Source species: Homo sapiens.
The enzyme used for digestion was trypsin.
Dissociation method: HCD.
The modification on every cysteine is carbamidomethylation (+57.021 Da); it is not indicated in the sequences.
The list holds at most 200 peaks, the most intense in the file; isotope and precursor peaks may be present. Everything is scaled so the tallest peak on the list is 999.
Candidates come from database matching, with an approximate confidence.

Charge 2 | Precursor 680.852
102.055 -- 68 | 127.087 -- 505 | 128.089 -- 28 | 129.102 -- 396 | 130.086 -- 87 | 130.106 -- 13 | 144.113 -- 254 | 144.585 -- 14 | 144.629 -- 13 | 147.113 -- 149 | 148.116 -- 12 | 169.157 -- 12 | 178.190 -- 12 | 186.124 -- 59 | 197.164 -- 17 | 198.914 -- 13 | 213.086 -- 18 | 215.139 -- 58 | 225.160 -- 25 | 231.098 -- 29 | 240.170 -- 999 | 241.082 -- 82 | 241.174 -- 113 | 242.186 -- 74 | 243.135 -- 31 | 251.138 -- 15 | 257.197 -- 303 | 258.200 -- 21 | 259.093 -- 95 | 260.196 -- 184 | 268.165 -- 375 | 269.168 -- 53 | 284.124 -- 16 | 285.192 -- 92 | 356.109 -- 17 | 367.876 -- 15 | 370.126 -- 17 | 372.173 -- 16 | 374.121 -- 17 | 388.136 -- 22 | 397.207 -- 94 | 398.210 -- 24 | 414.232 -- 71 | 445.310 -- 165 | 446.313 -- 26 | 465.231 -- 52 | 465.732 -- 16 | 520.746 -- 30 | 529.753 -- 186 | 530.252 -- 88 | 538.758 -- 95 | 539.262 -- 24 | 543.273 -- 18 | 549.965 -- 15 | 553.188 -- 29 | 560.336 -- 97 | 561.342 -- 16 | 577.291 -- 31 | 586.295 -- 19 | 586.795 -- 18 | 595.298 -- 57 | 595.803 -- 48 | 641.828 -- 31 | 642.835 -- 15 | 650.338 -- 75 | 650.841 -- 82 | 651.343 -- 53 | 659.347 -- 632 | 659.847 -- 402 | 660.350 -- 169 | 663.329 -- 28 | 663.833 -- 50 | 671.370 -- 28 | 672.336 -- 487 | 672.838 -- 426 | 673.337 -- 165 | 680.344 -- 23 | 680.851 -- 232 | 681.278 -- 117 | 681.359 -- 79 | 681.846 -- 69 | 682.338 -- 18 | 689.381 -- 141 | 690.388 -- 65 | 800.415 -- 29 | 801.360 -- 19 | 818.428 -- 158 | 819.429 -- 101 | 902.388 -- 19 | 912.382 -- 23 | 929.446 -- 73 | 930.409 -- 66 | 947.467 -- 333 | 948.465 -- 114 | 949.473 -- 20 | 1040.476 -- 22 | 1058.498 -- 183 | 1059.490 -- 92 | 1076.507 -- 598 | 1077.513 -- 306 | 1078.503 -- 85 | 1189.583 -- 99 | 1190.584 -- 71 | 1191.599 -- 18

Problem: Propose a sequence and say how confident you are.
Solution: [Carbamyl]-KLEEEEDGKLK, probability 0.98

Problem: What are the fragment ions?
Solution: Imm-E at 102.06; y1-H2O at 129.10; y1-NH3 at 130.09; y1-H2O 13C at 130.11; a1 at 144.11; y1 at 147.11; y1 13C at 148.12; int GK at 186.12; int LE-CO at 215.14; int EE-CO at 231.10; int EE-H2O at 241.08; y2-H2O at 242.19; int LE at 243.14; a2 at 257.20; a2 13C at 258.20; int EE at 259.09; y2 at 260.20; b2-NH3 at 268.17; b2-NH3 13C at 269.17; b2 at 285.19; int EED-H2O at 356.11; int EEE-H2O at 370.13; int LEE at 372.17; int EED at 374.12; int EEE at 388.14; b3-NH3 at 397.21; b3-NH3 13C at 398.21; b3 at 414.23; y4 at 445.31; y4 13C at 446.31; y8-H2O++ at 465.23; y8-H2O++ 13C at 465.73; y9-H2O++ at 529.75; y9-H2O++ 13C at 530.25; y9++ at 538.76; y9++ 13C at 539.26; b4 at 543.27; y5 at 560.34; y5 13C at 561.34; y10-H2O++ at 586.30; y10-H2O++ 13C at 586.80; y10++ at 595.30; y10++ 13C at 595.80; y6-H2O at 671.37; precursor-NH3++ at 672.34; precursor-NH3++ 13C at 672.84; precursor-NH3++ 13C2 at 673.34; precursor++ at 680.85; precursor++ 13C at 681.36; y6 at 689.38; y6 13C at 690.39; y7-H2O at 800.42; b6 at 801.36; y7 at 818.43; y7 13C at 819.43; y8-H2O at 929.45; y8 at 947.47; y8 13C at 948.47; y8 13C2 at 949.47; y9-H2O at 1058.50; y9 at 1076.51; y9 13C at 1077.51; y10 at 1189.58; y10 13C at 1190.58